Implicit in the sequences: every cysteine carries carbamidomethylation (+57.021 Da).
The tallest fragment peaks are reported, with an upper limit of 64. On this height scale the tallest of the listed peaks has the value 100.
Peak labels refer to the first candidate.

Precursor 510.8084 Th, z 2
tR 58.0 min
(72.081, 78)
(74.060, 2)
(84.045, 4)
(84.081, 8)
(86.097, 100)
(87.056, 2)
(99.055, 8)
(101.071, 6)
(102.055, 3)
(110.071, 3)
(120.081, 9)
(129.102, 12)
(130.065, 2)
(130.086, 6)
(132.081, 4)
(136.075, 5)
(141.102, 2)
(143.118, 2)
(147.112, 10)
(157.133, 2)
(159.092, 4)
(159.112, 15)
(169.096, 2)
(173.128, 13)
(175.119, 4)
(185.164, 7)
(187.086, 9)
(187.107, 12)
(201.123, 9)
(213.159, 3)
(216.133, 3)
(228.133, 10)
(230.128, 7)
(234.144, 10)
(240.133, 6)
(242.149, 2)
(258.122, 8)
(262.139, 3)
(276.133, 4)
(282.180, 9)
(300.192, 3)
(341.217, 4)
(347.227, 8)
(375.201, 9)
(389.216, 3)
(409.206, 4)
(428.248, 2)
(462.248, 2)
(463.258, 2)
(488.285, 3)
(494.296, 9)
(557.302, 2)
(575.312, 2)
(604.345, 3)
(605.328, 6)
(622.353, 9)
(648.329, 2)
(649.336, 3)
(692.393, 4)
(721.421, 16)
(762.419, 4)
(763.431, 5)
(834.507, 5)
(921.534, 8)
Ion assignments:
- imm(V), 72.081
- imm(Q-NH3), 84.045
- imm(K-NH3), 84.081
- imm(L/I), 86.097
- imm(Q), 101.071
- imm(F), 120.081
- y1-H2O, 129.102
- y1-NH3, 130.086
- y1, 147.112
- a2, 159.112
- b2-H2O, 169.096
- int. SI-CO, 173.128
- int. IV-CO, 185.164
- b2, 187.107
- int. SI, 201.123
- int. IV, 213.159
- y2-H2O, 216.133
- int. VQ, 228.133
- y2, 234.144
- int. QF, 276.133
- b3-H2O, 282.180
- b3, 300.192
- int. IVQ, 341.217
- y3, 347.227
- int. VQF, 375.201
- int. QFL, 389.216
- int. SIVQ, 428.248
- int. IVQF, 488.285
- y4, 494.296
- y5-H2O, 604.345
- y5-NH3, 605.328
- y5, 622.353
- y6, 721.421
- y7, 834.507
- y8, 921.534
Sequence: VSIVQFLSK 99%
Matched intensity: 80% | Backbone bonds with an ion: 8 of 8 | Neutral mass: 1019.602 Da

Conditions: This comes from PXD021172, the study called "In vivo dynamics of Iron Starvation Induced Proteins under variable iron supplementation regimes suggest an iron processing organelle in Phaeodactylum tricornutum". Sample source (organism): Phaeodactylum tricornutum. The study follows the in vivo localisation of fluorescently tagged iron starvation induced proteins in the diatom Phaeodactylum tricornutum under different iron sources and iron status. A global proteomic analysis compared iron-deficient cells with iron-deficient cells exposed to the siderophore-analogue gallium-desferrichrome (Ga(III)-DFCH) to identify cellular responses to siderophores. Experimental condition: material: cells. Proteins were proteolysed with trypsin. Note that the instrument was Q Exactive Plus.